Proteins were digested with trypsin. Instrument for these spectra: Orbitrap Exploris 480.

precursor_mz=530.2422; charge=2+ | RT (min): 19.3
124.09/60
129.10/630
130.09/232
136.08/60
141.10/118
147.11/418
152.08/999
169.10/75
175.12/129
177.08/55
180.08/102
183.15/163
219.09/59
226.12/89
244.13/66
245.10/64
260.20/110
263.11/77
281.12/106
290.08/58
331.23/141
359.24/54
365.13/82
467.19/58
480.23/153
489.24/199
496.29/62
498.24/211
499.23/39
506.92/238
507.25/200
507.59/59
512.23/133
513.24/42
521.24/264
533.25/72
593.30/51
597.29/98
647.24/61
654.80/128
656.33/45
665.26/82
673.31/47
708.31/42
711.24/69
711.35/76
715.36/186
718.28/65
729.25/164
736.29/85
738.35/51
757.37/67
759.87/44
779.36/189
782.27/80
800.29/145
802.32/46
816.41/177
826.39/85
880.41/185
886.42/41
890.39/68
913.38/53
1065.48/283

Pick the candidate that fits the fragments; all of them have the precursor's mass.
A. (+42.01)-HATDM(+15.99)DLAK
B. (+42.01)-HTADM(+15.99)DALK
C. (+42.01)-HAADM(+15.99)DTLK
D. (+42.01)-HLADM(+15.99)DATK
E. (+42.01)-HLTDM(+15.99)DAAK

Choice B ((+42.01)-HTADM(+15.99)DALK).

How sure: 0.85
Matched peaks: 129.10 y1-18, 130.09 y1-17, 147.11 y1, 152.08 a1, 180.08 b1, 260.20 y2, 263.11 b2-18, 281.12 b2, 331.23 y3, 365.13 b6^2, 467.19 b4, 498.24 precursor-64^2, 521.24 precursor-18^2, 593.30 y5, 708.31 y6, 711.24 b6-18, 715.36 y7-64, 729.25 b6, 736.29 b7-64, 779.36 y7, 782.27 b7-18, 800.29 b7, 816.41 y8-64, 880.41 y8, 913.38 b8